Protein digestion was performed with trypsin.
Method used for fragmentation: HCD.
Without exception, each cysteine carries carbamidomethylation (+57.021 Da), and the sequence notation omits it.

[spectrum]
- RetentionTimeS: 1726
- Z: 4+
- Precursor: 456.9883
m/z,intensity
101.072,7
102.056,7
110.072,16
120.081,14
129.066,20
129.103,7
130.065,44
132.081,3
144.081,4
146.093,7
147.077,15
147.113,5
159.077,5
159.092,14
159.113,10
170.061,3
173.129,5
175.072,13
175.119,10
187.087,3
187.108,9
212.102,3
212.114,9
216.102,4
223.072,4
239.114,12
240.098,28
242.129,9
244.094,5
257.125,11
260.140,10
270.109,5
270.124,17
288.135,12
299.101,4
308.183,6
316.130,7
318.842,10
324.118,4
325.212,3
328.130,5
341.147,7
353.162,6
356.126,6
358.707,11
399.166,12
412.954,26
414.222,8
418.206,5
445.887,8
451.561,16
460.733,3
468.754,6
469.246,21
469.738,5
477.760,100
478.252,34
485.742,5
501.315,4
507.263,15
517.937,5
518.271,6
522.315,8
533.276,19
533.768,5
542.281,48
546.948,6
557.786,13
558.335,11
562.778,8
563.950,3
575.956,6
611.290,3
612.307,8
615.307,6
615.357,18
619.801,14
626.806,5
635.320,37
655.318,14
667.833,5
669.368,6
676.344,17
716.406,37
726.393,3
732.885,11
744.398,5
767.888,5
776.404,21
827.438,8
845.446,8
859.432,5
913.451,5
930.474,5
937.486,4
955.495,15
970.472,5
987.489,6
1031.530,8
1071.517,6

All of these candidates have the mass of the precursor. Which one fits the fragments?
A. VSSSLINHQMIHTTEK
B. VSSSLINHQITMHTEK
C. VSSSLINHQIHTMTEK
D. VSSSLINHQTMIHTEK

VSSSLINHQMIHTTEK, candidate A. Number of matched b and y ions: 14 for A, 12 for B, 12 for C and 12 for D.

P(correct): 0.99
Peaks accounted for: y1 (147.113) | y4 (478.252) | y5 (615.307) | y7 (859.432) | y8 (987.489) | y9^2+ (562.778) | y10^2+ (619.801) | y11^2+ (676.344) | y12^2+ (732.885) | y13^2+ (776.404) | y13^3+ (517.937) | y14^3+ (546.948) | y15^3+ (575.956) | b2 (187.108) | y1-18 (129.103) | y8-17 (970.472) | y8-17^2+ (485.742) | y10-17^2+ (611.290) | y11-17^2+ (667.833) | y13-17^2+ (767.888) | a2 (159.113) | Q immonium (101.072) | E immonium (102.056) | H immonium (110.072) | y13^3+ M+1 (518.271)